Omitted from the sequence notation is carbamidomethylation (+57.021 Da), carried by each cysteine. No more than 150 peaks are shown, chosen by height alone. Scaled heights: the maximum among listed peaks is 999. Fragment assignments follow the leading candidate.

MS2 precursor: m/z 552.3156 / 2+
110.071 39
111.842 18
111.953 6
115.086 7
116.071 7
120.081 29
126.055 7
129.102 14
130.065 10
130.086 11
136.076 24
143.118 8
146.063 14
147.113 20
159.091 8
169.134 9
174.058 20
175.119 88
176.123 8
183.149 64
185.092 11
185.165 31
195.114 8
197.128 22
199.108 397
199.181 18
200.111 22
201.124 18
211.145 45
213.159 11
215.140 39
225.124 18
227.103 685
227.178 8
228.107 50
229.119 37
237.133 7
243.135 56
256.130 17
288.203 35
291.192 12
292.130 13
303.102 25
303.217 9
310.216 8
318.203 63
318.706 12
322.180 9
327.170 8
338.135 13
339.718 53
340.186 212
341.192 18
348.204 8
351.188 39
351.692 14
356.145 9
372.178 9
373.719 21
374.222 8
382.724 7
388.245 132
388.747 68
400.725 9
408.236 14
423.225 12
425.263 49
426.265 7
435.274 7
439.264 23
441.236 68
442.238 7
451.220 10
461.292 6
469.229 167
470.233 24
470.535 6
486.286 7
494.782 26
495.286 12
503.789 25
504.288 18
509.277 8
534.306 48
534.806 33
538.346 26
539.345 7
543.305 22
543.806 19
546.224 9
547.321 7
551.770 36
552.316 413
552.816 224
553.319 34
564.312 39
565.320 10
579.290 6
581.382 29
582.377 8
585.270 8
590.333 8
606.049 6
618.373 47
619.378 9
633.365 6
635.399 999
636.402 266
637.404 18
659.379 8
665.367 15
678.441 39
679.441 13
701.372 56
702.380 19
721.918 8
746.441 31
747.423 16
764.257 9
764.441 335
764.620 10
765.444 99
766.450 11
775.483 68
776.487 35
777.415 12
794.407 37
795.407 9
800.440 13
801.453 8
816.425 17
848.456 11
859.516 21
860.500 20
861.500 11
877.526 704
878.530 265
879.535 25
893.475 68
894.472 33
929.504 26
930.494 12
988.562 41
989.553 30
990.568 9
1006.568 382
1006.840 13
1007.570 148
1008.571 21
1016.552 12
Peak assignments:
  175.12 y1
  288.20 y2
  425.26 y3
  538.35 y4
  635.40 y5
  318.20 y5(2+)
  764.44 y6
  382.72 y6(2+)
  877.53 y7
  439.26 y7(2+)
  1006.57 y8
  503.79 y8(2+)
  227.10 b2
  340.19 b3
  469.23 b4
  816.43 b7
  929.50 b8
  408.24 y3-NH3
  618.37 y5-NH3
  373.72 y6-H2O(2+)
  859.52 y7-H2O
  860.50 y7-NH3
  988.56 y8-H2O
  494.78 y8-H2O(2+)
  322.18 b3-H2O
  451.22 b4-H2O
  199.11 a2
  441.24 a4
  543.31 prec-H2O(2+)
  552.32 prec(2+)
  183.15 int(PL-CO)
  211.15 int(PL)
  215.14 int(EL-CO)
  225.12 int(EL-H2O)
  243.14 int(EL)
  348.20 int(PLH)
  372.18 int(ELE)
  110.07 imm. H
  176.12 y1 M+1
  200.11 a2 M+1
  228.11 b2 M+1
  318.71 y5(2+) M+1
  341.19 b3 M+1
  374.22 y6-H2O(2+) M+1
  426.27 y3 M+1
  442.24 a4 M+1
  470.23 b4 M+1
  495.29 y8-H2O(2+) M+1
  504.29 y8(2+) M+1
  539.35 y4 M+1
  543.81 prec-H2O(2+) M+1
  552.82 prec(2+) M+1
  553.32 prec(2+) M+2
  619.38 y5-NH3 M+1
  636.40 y5 M+1
  637.40 y5 M+2
  765.44 y6 M+1
  766.45 y6 M+2
  861.50 y7-NH3 M+1
  878.53 y7 M+1
  879.54 y7 M+2
  1007.57 y8 M+1
  1008.57 y8 M+2
Sequence: PELEPLHLR (confident, 99%)
Mods: none
Intensity explained: 79%
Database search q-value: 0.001
Neutral mass: 1102.617 Da
Residues the ladder does not order: none

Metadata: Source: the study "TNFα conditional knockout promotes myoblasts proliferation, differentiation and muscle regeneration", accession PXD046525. The sample under study is from Mus musculus. Conditions of this sample: material: primary myoblasts; genotype: floxed control (Tnf flox); time: 2 days differentiation; extract: nuclear protein fraction. Protease used: trypsin. Instrument: Orbitrap Exploris 480 (fragmentation by HCD).